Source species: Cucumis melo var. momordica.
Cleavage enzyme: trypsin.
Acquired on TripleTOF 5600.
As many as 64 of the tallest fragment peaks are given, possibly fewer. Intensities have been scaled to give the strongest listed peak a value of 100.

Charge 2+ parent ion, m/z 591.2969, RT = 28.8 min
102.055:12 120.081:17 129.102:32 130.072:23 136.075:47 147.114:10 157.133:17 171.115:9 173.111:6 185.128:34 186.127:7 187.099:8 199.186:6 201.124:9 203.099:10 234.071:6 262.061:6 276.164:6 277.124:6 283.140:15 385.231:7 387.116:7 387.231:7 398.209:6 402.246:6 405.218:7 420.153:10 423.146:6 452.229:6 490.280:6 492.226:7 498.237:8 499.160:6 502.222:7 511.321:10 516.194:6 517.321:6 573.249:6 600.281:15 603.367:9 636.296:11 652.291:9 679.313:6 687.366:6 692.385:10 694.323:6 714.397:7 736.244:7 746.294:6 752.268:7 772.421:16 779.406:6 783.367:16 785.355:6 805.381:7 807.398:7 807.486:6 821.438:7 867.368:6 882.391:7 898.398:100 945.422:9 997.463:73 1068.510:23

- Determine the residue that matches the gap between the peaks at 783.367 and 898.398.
  With a residue mass of 115.027, aspartate (D) matches the gap of 115.031.

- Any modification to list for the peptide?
  Yes, the peptide bears carbamidomethylation on C6.

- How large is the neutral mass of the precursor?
  1180.579 Da. Working: subtract the proton mass 1.00728 from the m/z, then multiply by 2.

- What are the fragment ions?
  y1 +K = 147.114; y5 = 636.296; y6 +F = 783.367; y7 +D = 898.398; y8 +V = 997.463; y9 +A = 1068.510; b2 +IA = 185.128; y1-H2O = 129.102; a2 = 157.133; imm E = 102.055; imm F = 120.081

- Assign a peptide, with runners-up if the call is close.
  IAVDFC[Carbamidomethyl]ETVK (99%)

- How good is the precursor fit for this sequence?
  Compared with the calculated m/z (591.2972), the error amounts to -0.5 ppm.